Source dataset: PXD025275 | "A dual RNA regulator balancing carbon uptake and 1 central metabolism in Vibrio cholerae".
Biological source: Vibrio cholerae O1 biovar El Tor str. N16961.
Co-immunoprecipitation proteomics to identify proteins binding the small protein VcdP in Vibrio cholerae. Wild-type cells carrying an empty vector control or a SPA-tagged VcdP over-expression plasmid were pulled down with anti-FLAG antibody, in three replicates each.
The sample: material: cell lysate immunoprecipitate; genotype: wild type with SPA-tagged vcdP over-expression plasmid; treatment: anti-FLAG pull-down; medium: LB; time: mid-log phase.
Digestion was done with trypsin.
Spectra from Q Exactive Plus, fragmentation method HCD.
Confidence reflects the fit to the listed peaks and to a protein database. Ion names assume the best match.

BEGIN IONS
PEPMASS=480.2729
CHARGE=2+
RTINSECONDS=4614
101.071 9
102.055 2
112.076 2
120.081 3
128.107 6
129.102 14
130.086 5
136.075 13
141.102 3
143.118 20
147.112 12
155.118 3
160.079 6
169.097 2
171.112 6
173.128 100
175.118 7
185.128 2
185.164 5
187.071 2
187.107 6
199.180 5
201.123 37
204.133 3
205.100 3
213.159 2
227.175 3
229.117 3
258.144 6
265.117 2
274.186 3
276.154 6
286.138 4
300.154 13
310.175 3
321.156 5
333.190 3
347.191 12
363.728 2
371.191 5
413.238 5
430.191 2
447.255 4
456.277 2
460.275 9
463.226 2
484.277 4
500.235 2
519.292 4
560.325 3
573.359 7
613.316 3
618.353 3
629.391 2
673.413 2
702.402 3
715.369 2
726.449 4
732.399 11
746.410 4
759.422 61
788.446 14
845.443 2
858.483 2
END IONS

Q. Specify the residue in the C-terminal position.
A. K = lysine.

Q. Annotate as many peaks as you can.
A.
ion	m/z
immonium E	102.055
y1-18	129.102
y1-17	130.086
y1	147.112
a2	173.128
LA internal	185.128
GE internal	187.071
IL-28 internal	199.180
b2	201.123
IL internal	227.175
b3	258.144
y2	276.154
VGE internal	286.138
GEI internal	300.154
y3	347.191
GEIL internal	413.238
y4	460.275
y5	573.359
y6	702.402
y7	759.422
y8	858.483

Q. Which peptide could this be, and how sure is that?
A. TVGEILAEK
How sure: 99%
Could also be: none